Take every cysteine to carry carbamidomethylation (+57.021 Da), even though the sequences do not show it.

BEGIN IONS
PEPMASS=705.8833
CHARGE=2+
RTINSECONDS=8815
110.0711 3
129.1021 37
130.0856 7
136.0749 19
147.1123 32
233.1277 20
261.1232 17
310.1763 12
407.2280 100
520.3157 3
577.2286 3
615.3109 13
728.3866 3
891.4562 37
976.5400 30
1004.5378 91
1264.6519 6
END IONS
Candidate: TRLEDLYLPYK
Posterior probability: 0.99
Alternative assignments: nothing close
PTMs: none
Formula: C66H103N15O19
Calculated mass: 1409.7555 Da
Explained intensity: 99%
Bonds covered: 6 of 10
Protein match: Transcriptional accessory protein (yhgF, Q88R88)
Position in protein: 183-193
Species: Pseudomonas putida
Neutral mass: 1409.752 Da
Order not fixed by the main ion series: T1-D5
What each peak is: 147.11 -> y1, 310.18 -> y2, 407.23 -> y3, 520.32 -> y4, 615.31 -> b5, 728.39 -> b6, 891.46 -> b7, 1004.54 -> b8, 1264.65 -> b10, 129.10 -> y1-H2O, 130.09 -> y1-NH3, 976.54 -> a8, 233.13 -> internal-PY-CO, 261.12 -> internal-PY, 136.07 -> immonium Y

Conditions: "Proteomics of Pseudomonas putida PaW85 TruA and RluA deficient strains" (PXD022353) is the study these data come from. The material is from Pseudomonas putida KT2440. Experimental condition: strain: PaW85 (KT2440 isogenic); material: whole cells; genotype: truA deletion; medium: M9 glucose + casamino acids; time: mid-log phase. enzyme=trypsin. Instrument used: LTQ Orbitrap XL.